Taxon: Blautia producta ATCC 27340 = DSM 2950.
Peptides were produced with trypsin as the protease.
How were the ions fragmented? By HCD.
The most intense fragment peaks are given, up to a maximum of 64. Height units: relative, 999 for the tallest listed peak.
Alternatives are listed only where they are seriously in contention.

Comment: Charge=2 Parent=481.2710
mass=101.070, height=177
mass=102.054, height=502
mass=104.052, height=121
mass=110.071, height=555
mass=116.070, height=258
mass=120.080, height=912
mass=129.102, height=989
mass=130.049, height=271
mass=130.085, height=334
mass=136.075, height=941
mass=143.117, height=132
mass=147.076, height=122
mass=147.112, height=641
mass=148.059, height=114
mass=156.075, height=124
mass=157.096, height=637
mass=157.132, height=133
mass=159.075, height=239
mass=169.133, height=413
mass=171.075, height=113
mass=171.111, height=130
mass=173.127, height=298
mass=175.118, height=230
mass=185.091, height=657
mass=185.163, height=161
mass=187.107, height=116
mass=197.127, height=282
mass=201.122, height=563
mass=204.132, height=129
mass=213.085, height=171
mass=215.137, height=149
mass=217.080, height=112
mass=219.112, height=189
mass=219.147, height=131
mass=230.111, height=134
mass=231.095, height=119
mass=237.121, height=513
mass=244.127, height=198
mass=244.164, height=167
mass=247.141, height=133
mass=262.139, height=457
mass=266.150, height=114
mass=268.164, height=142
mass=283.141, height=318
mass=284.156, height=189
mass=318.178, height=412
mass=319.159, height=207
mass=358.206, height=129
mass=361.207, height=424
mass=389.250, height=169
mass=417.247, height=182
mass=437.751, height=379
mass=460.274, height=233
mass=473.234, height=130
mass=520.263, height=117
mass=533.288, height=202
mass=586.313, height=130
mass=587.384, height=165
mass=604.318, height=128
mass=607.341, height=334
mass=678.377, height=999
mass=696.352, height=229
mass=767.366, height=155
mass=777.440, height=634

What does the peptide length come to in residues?
Its length is 9 residues.

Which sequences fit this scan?
SPVAFVVDK
Confidence in the match: 0.99

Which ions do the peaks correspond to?
120.080 is F immonium; 129.102 is y1-H2O; 130.085 is y1-NH3; 147.112 is y1; 157.096 is a2; 185.091 is b2; 244.127 is y2-H2O; 262.139 is y2; 266.150 is b3-H2O; 268.164 is int(PVA); 284.156 is b3; 318.178 is int(VAF); 361.207 is y3; 417.247 is int(VAFV); 437.751 is y8 2+; 460.274 is y4; 607.341 is y5; 678.377 is y6; 777.440 is y7